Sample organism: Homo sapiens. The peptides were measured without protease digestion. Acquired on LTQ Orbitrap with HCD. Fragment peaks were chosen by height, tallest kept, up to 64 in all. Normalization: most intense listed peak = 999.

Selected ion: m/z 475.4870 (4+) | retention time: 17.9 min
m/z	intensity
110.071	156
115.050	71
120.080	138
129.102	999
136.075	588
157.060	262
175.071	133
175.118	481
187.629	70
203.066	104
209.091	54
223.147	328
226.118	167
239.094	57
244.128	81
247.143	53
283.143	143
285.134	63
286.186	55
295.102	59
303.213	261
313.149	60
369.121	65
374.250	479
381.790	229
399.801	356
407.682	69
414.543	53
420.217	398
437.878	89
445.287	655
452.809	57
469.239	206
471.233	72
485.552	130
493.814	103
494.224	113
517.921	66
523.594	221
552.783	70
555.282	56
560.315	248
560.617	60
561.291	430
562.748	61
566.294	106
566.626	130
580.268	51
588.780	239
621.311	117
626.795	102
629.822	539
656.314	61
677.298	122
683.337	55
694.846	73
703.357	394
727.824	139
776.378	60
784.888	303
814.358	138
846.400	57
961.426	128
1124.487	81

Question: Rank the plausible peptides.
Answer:
1) SDKYFHARGNYDAAKR - 99%

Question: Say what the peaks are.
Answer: 175.118 = y1 | 303.213 = y2 | 374.250 = y3 | 187.629 = y3++ | 445.287 = y4 | 223.147 = y4++ | 560.315 = y5 | 561.291 = y10++ | 629.822 = y11++ | 420.217 = y11+++ | 703.357 = y12++ | 469.239 = y12+++ | 784.888 = y13++ | 523.594 = y13+++ | 566.294 = y14+++ | 203.066 = b2 | 494.224 = b4 | 588.780 = b10++ | 727.824 = b12++ | 485.552 = b12+++ | 286.186 = y2-NH3 | 552.783 = y10-NH3++ | 621.311 = y11-NH3++ | 694.846 = y12-NH3++ | 776.378 = y13-NH3++ | 313.149 = b3-H2O | 580.268 = b10-NH3++ | 175.071 = a2 | 471.233 = precursor-NH3++++ | 244.128 = internal-DK | 285.134 = internal-FH | 110.071 = immonium H | 120.080 = immonium F | 136.075 = immonium Y | 566.626 = y14+++ M+1

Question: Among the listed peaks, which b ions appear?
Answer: b2, b4, b10 and b12.

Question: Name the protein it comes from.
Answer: Serum amyloid A-1 protein (SAA1, P0DJI8), residues 50 to 65; it is shared, with other genes numbering 1.

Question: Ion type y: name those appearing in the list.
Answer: y1, y2, y3, y4, y5, y10, y11, y12, y13 and y14.